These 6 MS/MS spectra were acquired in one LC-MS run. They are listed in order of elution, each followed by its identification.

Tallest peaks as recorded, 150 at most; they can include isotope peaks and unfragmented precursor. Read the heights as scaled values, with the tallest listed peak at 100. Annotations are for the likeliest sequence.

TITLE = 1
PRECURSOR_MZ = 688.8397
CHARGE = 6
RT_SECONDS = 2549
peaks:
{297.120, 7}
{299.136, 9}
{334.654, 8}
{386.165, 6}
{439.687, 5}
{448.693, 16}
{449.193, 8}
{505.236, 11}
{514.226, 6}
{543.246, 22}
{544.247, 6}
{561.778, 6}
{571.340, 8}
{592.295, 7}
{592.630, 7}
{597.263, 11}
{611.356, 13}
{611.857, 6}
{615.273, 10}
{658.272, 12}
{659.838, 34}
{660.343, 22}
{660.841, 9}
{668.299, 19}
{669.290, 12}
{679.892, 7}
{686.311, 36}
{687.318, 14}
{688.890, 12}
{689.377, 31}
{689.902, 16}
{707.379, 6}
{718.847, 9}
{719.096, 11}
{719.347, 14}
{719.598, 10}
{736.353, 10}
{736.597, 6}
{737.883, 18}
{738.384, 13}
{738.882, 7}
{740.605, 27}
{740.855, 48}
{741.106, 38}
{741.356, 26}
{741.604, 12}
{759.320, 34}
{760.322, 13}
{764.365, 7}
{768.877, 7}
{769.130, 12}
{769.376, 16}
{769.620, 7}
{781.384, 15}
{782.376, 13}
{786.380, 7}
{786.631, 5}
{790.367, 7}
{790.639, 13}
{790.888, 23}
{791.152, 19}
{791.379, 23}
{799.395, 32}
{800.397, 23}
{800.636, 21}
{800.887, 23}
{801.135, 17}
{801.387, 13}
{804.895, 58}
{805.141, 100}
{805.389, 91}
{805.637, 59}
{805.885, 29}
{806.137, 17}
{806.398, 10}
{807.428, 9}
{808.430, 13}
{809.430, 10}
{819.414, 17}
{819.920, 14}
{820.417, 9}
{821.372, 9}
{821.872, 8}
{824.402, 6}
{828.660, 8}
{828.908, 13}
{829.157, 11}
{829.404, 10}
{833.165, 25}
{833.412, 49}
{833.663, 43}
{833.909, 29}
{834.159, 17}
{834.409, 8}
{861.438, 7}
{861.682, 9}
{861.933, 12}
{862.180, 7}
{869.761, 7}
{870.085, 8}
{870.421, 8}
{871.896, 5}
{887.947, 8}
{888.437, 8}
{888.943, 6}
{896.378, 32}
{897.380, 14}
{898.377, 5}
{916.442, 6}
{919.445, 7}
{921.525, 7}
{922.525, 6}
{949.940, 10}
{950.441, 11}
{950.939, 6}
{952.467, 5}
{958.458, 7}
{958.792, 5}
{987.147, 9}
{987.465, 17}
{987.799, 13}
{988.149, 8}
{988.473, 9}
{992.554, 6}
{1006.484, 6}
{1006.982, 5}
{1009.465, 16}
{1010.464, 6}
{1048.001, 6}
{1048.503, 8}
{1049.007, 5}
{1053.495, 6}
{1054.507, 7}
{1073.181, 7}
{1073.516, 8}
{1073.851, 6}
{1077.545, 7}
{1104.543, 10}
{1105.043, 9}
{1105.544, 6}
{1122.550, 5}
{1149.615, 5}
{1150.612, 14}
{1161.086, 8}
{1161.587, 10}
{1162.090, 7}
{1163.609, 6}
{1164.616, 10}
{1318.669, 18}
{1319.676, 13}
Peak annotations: b7 = 686.311 | y11++ = 659.838 | y6 = 759.320 | b8 = 799.395 | y7 = 896.378 | b8 isotope = 800.397 | y4 = 543.246 | y11++ isotope = 660.343 | b7-H2O = 668.299 | y13++ = 737.883 | y11 = 1318.669 | y14++ = 819.414 | y7++ = 448.693 | y8 = 1009.465 | b8-H2O = 781.384 | b7 isotope = 687.318 | y7 isotope = 897.380 | y14++ isotope = 819.920 | y13++ isotope = 738.384 | y6 isotope = 760.322 | y11 isotope = 1319.676 | b8-H2O isotope = 782.376 | y5 = 658.272 | b7-NH3 = 669.290 | y8++ = 505.236 | b6-H2O = 597.263 | y9-H2O = 1104.543 | b6 = 615.273 | y11++ 2nd isotope = 660.841 | y14++ 2nd isotope = 820.417 | y15++ isotope = 888.437 | y22+++ isotope = 870.085 | y22+++ 2nd isotope = 870.421 | y15++ = 887.947 | y7++ isotope = 449.193 | y15+++ isotope = 592.630 | y15+++ = 592.295 | y13++ 2nd isotope = 738.882 | y22+++ = 869.761 | y8 isotope = 1010.464 | y9++ = 561.778 | b5 = 514.226 | y4 isotope = 544.247 | y9-H2O isotope = 1105.544 | y18++ = 1053.495 | y15++ 2nd isotope = 888.943 | b4 = 386.165 | y7-H2O++ = 439.687 | y9 = 1122.550 | y16++ = 952.467 | y7 2nd isotope = 898.377
Sequence: AEGQQTAILGSISGAHHVHQMAEHYGVPVILHTDHC(cam)AR [very strong]

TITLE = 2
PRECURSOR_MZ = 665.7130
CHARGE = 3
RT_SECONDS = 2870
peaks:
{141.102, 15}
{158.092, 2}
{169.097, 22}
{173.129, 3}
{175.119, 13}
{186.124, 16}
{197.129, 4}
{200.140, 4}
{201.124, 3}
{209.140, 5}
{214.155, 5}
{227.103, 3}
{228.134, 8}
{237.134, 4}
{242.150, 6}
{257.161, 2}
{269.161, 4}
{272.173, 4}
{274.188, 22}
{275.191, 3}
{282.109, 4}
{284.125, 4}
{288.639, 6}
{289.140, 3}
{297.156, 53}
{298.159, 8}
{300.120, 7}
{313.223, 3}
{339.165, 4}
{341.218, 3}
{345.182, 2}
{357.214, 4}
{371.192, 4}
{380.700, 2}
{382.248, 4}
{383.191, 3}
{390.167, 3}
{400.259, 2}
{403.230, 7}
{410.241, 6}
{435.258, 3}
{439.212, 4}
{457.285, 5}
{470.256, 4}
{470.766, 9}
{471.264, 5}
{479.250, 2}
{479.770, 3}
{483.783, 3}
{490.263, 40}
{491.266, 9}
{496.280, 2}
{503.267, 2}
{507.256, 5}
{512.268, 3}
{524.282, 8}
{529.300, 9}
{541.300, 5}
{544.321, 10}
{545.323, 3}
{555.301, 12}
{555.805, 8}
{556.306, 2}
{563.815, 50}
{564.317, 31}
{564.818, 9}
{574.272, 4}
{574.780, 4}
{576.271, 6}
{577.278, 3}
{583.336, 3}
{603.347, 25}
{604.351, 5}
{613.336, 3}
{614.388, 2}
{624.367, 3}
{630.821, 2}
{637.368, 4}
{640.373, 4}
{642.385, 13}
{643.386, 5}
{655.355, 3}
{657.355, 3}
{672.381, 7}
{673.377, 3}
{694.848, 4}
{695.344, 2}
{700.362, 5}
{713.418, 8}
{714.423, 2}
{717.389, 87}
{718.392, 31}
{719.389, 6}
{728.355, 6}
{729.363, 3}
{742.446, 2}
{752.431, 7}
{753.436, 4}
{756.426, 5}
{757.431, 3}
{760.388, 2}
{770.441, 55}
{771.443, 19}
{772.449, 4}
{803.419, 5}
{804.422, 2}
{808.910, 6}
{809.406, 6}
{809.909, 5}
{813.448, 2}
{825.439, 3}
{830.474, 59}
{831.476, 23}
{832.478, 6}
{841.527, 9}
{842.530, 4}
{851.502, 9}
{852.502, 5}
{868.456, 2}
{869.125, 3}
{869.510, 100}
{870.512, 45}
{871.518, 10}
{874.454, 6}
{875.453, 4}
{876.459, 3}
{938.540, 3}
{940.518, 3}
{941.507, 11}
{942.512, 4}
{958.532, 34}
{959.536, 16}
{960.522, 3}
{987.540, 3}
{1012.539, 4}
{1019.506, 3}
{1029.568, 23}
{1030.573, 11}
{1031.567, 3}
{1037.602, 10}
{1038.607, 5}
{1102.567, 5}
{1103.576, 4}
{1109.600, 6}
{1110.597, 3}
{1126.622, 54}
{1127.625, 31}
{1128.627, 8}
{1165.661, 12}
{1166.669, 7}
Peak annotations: b9 = 869.510 | y6 = 717.389 | y7 = 830.474 | b8 = 770.441 | y10 = 1126.622 | int(PAQ) = 297.156 | y10++ = 563.815 | b9 isotope = 870.512 | y4 = 490.263 | y8 = 958.532 | y10++ isotope = 564.317 | y6 isotope = 718.392 | y10 isotope = 1127.625 | y5 = 603.347 | y7 isotope = 831.476 | y9 = 1029.568 | int(PA) = 169.097 | y2 = 274.188 | b8 isotope = 771.443 | y8 isotope = 959.536 | int(PA-CO) = 141.102 | b6 = 642.385 | y1 = 175.119 | y10-NH3++ = 555.301 | b12 = 1165.661 | y8-NH3 = 941.507 | y9 isotope = 1030.573 | b11 = 1037.602 | b9 2nd isotope = 871.518 | b9-H2O = 851.502 | y8-H2O++ = 470.766 | b5 = 529.300 | y4 isotope = 491.266 | y10++ 2nd isotope = 564.818 | int(IN) = 228.134 | b7 = 713.418 | y10-NH3++ isotope = 555.805 | y10 2nd isotope = 1128.627 | int(PAQ) isotope = 298.159 | int(PAQIN) = 524.282 | b8-H2O = 752.431 | b12 isotope = 1166.669 | y3 = 403.230 | y6 2nd isotope = 719.389 | y7 2nd isotope = 832.478 | int(PAQI) = 410.241 | y10-NH3 = 1109.600 | int(QI) = 242.150 | y5 isotope = 604.351 | int(QI-CO) = 214.155 | y6-NH3 = 700.362 | b11 isotope = 1038.607 | b9-H2O isotope = 852.502 | b6 isotope = 643.386 | y8-H2O++ isotope = 471.264 | y8-NH3 isotope = 942.512 | b4-H2O = 382.248 | b8 2nd isotope = 772.449 | int(PAQINI) = 637.368 | int(VP) = 197.129 | b8-H2O isotope = 753.436 | int(EIAG) = 371.192 | int(IN-CO) = 200.140 | y9-NH3 = 1012.539 | b7++ = 357.214 | int(TV) = 201.124 | y8-H2O = 940.518 | int(TV-CO) = 173.129 | b12++ = 583.336 | b9++ = 435.258 | b5-NH3 = 512.268 | y10-NH3 isotope = 1110.597 | b10++ = 483.783 | int(INI) = 341.218 | y8++ = 479.770 | y9 2nd isotope = 1031.567 | b6-H2O = 624.367 | y2 isotope = 275.191 | a6 = 614.388 | y7-NH3 = 813.448 | a8 = 742.446 | b4 = 400.259 | y16+++ = 556.306 | b7 isotope = 714.423 | y2-NH3 = 257.161 | y1-NH3 = 158.092
Sequence: KTVAEIAGVPAQINISEVR [very strong]

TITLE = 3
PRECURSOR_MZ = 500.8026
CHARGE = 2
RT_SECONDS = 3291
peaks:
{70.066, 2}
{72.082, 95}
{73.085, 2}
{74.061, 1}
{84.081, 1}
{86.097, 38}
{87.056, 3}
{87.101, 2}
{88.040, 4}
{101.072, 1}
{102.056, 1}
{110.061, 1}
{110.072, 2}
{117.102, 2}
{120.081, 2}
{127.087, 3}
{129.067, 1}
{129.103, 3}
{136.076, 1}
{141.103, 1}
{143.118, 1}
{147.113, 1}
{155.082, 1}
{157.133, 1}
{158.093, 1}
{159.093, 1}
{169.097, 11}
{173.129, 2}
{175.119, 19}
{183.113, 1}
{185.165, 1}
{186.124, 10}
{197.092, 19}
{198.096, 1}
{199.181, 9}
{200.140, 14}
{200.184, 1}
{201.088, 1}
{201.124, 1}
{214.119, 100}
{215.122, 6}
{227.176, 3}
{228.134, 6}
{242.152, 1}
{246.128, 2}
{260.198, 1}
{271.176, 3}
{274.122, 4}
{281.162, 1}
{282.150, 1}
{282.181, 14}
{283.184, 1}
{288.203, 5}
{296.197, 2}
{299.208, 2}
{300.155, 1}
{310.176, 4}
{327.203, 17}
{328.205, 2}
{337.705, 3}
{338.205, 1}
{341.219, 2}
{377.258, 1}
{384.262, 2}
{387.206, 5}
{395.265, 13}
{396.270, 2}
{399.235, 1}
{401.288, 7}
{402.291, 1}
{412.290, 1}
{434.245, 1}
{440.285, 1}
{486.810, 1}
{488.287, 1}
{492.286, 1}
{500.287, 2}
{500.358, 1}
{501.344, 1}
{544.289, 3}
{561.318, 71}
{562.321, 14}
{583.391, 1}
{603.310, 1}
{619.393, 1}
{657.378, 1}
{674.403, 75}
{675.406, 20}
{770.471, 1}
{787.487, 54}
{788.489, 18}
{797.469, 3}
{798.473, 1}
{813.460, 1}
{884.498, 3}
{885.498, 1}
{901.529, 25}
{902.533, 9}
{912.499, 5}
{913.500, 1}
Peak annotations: b2 = 214.119 | immonium V = 72.082 | y5 = 674.403 | y4 = 561.318 | y6 = 787.487 | immonium L/I = 86.097 | y7 = 901.529 | y5 isotope = 675.406 | b2-NH3 = 197.092 | y1 = 175.119 | y6 isotope = 788.489 | b3 = 327.203 | y4 isotope = 562.321 | int(NI-CO) = 200.140 | a2 = 186.124 | y7 isotope = 902.533 | int(II-CO) = 199.181 | y3 = 401.288 | int(NI) = 228.134 | b2 isotope = 215.122 | y2 = 288.203 | int(IIC(cam)) = 387.206 | int(IC(cam)) = 274.122 | b3-NH3 = 310.176 | y7-NH3 = 884.498 | int(II) = 227.176 | immonium N = 87.056 | y5++ = 337.705 | y2-NH3 = 271.176 | y4-NH3 = 544.289 | a3 = 299.208 | immonium V isotope = 73.085 | int(IIC(cam)L) = 500.287 | y3-NH3 = 384.262 | int(IC(cam)-CO) = 246.128 | immonium L/I isotope = 87.101 | b3 isotope = 328.205 | int(NII) = 341.219 | parent-NH3++ = 492.286 | y7-NH3 isotope = 885.498 | y1-NH3 = 158.093 | y5-NH3 = 657.378 | a4 = 412.290 | int(II-CO) isotope = 200.184 | b2-NH3 isotope = 198.096 | y4++ = 281.162 | b4 = 440.285 | y3 isotope = 402.291 | y5++ isotope = 338.205
Sequence: VNIIC(cam)LIR [very strong]

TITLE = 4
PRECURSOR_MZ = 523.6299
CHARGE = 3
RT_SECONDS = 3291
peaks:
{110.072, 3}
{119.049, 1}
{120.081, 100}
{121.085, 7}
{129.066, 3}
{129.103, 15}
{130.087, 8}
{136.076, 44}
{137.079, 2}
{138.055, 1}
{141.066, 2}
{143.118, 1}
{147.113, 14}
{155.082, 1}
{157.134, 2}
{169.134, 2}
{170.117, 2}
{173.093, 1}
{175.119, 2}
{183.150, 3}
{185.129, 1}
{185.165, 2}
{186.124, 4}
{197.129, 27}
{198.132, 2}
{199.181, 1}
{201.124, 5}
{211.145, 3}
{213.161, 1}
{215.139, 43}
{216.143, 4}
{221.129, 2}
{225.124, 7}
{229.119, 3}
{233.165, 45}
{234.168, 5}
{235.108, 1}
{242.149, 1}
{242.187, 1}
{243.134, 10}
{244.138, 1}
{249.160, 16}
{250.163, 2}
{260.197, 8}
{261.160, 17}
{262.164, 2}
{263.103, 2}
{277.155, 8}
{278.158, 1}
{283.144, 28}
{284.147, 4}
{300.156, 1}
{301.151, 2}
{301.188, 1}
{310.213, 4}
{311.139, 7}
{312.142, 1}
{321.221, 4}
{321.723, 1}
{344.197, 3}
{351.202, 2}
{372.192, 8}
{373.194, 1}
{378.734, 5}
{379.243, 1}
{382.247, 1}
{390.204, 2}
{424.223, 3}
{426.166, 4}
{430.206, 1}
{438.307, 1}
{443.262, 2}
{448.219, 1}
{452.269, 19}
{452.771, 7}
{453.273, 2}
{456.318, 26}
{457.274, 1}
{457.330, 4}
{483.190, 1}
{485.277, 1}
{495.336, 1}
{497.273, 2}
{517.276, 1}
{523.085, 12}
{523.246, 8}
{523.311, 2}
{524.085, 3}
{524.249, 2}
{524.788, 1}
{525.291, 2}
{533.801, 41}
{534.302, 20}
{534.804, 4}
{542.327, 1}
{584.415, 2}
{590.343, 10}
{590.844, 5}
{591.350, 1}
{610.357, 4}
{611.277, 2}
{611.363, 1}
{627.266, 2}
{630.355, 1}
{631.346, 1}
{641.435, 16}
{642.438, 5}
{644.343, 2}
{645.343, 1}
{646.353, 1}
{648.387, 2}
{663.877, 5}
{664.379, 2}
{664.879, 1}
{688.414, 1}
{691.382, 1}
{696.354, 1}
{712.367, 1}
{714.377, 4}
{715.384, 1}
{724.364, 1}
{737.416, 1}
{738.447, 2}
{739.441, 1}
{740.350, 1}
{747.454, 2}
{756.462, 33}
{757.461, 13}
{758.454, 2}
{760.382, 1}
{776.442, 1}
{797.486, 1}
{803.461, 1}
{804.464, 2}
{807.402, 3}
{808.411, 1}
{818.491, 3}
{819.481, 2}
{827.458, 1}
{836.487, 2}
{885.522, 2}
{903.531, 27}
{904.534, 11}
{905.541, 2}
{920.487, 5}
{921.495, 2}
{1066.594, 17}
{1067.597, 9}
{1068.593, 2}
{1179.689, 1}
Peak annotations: immonium F = 120.081 | int(LF-CO) = 233.165 | immonium Y = 136.076 | a2 = 215.139 | y9++ = 533.801 | y7 = 756.462 | int(YF-CO) = 283.144 | y8 = 903.531 | int(PV) = 197.129 | y4 = 456.318 | y9++ isotope = 534.302 | y8++ = 452.269 | int(LF) = 261.160 | y9 = 1066.594 | y6 = 641.435 | int(IY-CO) = 249.160 | y1-H2O = 129.103 | y1 = 147.113 | y7 isotope = 757.461 | y8 isotope = 904.534 | y10++ = 590.343 | b2 = 243.134 | y9 isotope = 1067.597 | y1-NH3 = 130.087 | b3-H2O = 372.192 | int(IY) = 277.155 | y2 = 260.197 | int(YF) = 311.139 | y8++ isotope = 452.771 | b2-H2O = 225.124 | immonium F isotope = 121.085 | y10++ isotope = 590.844 | y7++ = 378.734 | int(LF-CO) isotope = 234.168 | y11++ = 663.877 | y6 isotope = 642.438 | y9++ 2nd isotope = 534.804 | int(YFD) = 426.166 | int(PVI) = 310.213 | y6++ = 321.221 | int(GK) = 186.124 | a2 isotope = 216.143 | int(YF-CO) isotope = 284.147 | int(FIY) = 424.223 | y7 2nd isotope = 758.454 | int(PV-CO) = 169.134 | immonium Y isotope = 137.079 | y11++ isotope = 664.379 | int(DGK) = 301.151 | y9 2nd isotope = 1068.593 | int(VI-CO) = 185.165 | b3 = 390.204 | int(FD) = 263.103 | y7-H2O = 738.447 | int(PV) isotope = 198.132 | y8++ 2nd isotope = 453.273 | y9-NH3++ = 525.291 | int(LF) isotope = 262.164 | y5 = 584.415 | y8 2nd isotope = 905.541 | y8-H2O++ = 443.262 | int(IY-CO) isotope = 250.163 | y8-H2O = 885.522 | int(FDGK) = 448.219 | int(YF) isotope = 312.142 | y10++ 2nd isotope = 591.350 | int(FD-CO) = 235.108 | y4-H2O = 438.307 | b3-H2O isotope = 373.194 | y2-H2O = 242.187 | int(YFDG) = 483.190 | b2 isotope = 244.138 | int(VI) = 213.161 | b4-H2O = 485.277 | y7-NH3 = 739.441 | int(IY) isotope = 278.158 | int(GKPV) = 382.247 | y6++ isotope = 321.723 | y11++ 2nd isotope = 664.879 | y10 = 1179.689
Sequence: ELFIYFDGKPVIK [very strong]

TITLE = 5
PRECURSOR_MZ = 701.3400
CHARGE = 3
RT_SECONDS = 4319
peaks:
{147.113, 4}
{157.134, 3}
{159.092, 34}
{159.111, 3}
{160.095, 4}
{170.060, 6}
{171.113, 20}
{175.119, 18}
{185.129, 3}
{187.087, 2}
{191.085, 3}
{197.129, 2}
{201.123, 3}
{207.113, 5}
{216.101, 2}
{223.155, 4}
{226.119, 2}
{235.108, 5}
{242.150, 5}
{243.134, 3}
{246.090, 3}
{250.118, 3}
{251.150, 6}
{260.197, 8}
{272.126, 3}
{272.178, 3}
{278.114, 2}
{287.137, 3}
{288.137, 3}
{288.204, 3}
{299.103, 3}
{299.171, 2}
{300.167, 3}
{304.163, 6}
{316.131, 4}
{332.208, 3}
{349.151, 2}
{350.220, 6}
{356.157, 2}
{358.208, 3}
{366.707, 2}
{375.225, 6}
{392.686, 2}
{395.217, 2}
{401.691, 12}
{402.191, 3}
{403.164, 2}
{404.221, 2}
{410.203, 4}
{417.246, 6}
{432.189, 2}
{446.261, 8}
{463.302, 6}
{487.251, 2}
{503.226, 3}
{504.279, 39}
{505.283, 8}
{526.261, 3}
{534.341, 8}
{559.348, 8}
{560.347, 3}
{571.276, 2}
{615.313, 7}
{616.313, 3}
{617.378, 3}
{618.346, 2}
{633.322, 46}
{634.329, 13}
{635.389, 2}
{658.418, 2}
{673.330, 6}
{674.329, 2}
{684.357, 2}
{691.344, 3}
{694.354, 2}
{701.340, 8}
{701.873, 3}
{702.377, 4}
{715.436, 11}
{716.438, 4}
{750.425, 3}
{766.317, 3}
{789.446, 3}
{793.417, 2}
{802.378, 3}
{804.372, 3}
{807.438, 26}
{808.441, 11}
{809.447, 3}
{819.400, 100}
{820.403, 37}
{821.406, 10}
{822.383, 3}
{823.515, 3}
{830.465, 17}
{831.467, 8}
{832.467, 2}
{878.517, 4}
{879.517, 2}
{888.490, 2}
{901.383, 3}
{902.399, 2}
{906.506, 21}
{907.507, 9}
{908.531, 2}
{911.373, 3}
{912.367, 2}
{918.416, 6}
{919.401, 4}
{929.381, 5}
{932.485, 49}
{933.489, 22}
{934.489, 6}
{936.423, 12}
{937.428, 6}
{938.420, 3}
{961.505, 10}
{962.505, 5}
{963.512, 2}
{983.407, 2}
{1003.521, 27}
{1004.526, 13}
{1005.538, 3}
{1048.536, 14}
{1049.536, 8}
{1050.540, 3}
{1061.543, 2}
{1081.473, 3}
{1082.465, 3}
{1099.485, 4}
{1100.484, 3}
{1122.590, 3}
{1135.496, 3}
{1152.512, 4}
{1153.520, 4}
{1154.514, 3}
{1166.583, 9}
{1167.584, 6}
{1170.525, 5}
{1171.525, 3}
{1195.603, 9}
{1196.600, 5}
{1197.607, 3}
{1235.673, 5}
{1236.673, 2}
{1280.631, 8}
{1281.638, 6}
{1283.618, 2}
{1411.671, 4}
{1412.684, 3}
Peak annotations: y6 = 819.400 | y7 = 932.485 | y5 = 633.322 | y4 = 504.279 | y6 isotope = 820.403 | immonium W = 159.092 | y8 = 1003.521 | y7 isotope = 933.489 | b2 = 171.113 | y1 = 175.119 | y8 isotope = 1004.526 | y5 isotope = 634.329 | b10 = 936.423 | y6-NH3++ = 401.691 | y6 2nd isotope = 821.406 | y9 = 1166.583 | y4 isotope = 505.283 | parent+++ = 701.340 | y10 = 1280.631 | y5-H2O = 615.313 | y7 2nd isotope = 934.489 | y2 = 304.163 | b8-H2O = 673.330 | b10-H2O = 918.416 | b10 isotope = 937.428 | y3 = 417.246 | y9 isotope = 1167.584 | y10 isotope = 1281.638 | int(YA-CO) = 207.113 | int(YA) = 235.108 | b3 = 242.150 | b12 = 1170.525 | b12-H2O isotope = 1153.520 | int(WE) = 316.131 | y6++ = 410.203 | b11 = 1099.485 | y11 = 1411.671 | b12-H2O = 1152.512 | b10-NH3 = 919.401 | immonium W isotope = 160.095 | b9-H2O = 804.372 | int(IW) = 300.167 | y6-NH3++ isotope = 402.191 | int(IW-CO) = 272.178 | b7-H2O = 526.261 | b11-NH3 = 1082.465 | b8 = 691.344 | int(LE) = 243.134 | int(IA-CO) = 157.134 | int(MN) = 246.090 | y8 2nd isotope = 1005.538 | b11 isotope = 1100.484 | b11-H2O = 1081.473 | b9 = 822.383 | y6-NH3 = 802.378 | b12 isotope = 1171.525 | int(WE-CO) = 288.137 | y5-H2O isotope = 616.313 | int(NY-CO) = 250.118 | y11 isotope = 1412.684 | int(IA) = 185.129 | b12-H2O 2nd isotope = 1154.514 | b10 2nd isotope = 938.420 | int(SL) = 201.123 | y2-NH3 = 287.137 | int(NYA) = 349.151 | b8-H2O isotope = 674.329 | int(WES) = 403.164 | int(NY) = 278.114 | int(AGS) = 216.101 | b13 = 1283.618 | y4-NH3 = 487.251 | b4 = 299.171
Sequence: GIAGSGTFMNYAIWESLER [very strong]
Likely co-fragmented peptide: HIVIATDGVFSMDGVIADLK (3+, m/z 701.04): y1 = 147.113 | b2 = 251.150 | y2 = 260.197 | b3 = 350.220 | y3 = 375.225 | y4 = 446.261 | b4 = 463.302 | b5 = 534.341 | y5 = 559.348 | b6 = 635.389 | y6 = 658.418 | y7 = 715.436 | b7 = 750.425 | b8 = 807.438 | y8 = 830.465 | b9 = 906.506 | y9 = 961.505 | y10 = 1048.536 | y11 = 1195.603

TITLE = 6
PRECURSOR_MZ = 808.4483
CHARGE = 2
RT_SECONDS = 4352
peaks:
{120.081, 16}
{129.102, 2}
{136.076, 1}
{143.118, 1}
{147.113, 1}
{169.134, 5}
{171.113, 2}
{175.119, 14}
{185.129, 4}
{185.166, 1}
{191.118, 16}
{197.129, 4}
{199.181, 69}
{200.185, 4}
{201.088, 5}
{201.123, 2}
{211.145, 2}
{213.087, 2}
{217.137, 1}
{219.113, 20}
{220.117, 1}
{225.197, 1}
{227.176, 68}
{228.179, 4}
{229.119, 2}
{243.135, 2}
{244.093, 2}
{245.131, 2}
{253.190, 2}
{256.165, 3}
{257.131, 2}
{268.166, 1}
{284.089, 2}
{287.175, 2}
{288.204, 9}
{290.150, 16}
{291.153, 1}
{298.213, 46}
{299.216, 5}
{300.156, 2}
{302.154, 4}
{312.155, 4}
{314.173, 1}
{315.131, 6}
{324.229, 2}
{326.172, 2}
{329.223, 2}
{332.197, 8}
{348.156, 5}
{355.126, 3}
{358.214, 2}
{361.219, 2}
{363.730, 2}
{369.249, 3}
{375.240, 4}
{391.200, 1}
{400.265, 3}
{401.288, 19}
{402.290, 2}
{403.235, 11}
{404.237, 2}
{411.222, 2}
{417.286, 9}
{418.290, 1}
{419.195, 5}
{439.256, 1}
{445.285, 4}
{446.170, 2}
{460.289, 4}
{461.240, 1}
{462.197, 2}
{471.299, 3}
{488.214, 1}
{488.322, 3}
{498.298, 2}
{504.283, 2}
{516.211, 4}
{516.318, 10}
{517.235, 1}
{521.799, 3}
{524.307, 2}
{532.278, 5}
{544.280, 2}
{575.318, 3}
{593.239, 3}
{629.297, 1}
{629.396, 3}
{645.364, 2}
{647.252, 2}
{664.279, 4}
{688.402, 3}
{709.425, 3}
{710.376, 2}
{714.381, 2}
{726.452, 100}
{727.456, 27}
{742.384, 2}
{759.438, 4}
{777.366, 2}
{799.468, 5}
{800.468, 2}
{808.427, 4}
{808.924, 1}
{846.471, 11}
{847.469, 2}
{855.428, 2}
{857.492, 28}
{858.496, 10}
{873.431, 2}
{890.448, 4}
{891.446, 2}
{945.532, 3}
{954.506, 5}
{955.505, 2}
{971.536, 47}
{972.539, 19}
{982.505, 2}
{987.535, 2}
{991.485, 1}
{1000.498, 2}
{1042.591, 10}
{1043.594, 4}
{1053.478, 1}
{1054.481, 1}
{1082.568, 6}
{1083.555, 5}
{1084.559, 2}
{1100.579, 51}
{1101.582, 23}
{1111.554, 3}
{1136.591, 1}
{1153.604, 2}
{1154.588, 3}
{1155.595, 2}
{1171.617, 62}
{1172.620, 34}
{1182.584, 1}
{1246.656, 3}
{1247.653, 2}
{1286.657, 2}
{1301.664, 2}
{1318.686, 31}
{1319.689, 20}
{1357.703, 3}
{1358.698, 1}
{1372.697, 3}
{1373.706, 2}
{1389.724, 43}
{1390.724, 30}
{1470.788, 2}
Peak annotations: y6 = 726.452 | a2 = 199.181 | b2 = 227.176 | y10 = 1171.617 | b10 = 1100.579 | y8 = 971.536 | b3 = 298.213 | y12 = 1389.724 | y10 isotope = 1172.620 | y11 = 1318.686 | y12 isotope = 1390.724 | y7 = 857.492 | y6 isotope = 727.456 | b10 isotope = 1101.582 | int(AF) = 219.113 | y11 isotope = 1319.689 | y8 isotope = 972.539 | y3 = 401.288 | int(AF-CO) = 191.118 | immonium F = 120.081 | int(AFA) = 290.150 | y1 = 175.119 | int(IAFA) = 403.235 | y7 isotope = 858.496 | b5 = 516.318 | y2 = 288.204 | a4 = 417.286 | int(IAF) = 332.197 | int(AEN) = 315.131 | b10-H2O = 1082.568 | b10-NH3 = 1083.555 | b3 isotope = 299.216 | int(AFAE) = 419.195 | y8-NH3 = 954.506 | int(FAE) = 348.156 | int(AE) = 201.088 | b2 isotope = 228.179 | a2 isotope = 200.185 | b4 = 445.285 | int(IA) = 185.129 | b8 = 890.448 | y12-NH3 = 1372.697 | y5 = 629.396 | y10-NH3 = 1154.588 | a5 = 488.322 | y6-NH3 = 709.425 | int(FAEN) = 462.197 | int(EN) = 244.093 | b6 = 645.364 | int(ID-CO) = 201.123 | y8-NH3 isotope = 955.505 | y3 isotope = 402.290 | int(PID) = 326.172 | int(PI) = 211.145 | y11-NH3 = 1301.664 | b8 isotope = 891.446 | int(ID) = 229.119 | int(IAFA) isotope = 404.237 | b10-NH3 isotope = 1084.559 | int(AENM) = 446.170 | y10-H2O = 1153.604 | y12-NH3 isotope = 1373.706 | y4-H2O = 498.298 | y10-NH3 isotope = 1155.595 | b7-NH3 = 742.384 | int(PIDI) = 439.256 | a4 isotope = 418.290 | int(AFA) isotope = 291.153 | int(AF) isotope = 220.117
Sequence: LIAFAENMPIDILR [very strong]

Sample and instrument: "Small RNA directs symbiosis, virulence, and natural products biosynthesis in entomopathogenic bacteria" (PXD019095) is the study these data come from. Species: Photorhabdus laumondii. Enzyme used for proteolysis: trypsin. Data acquired on Q Exactive.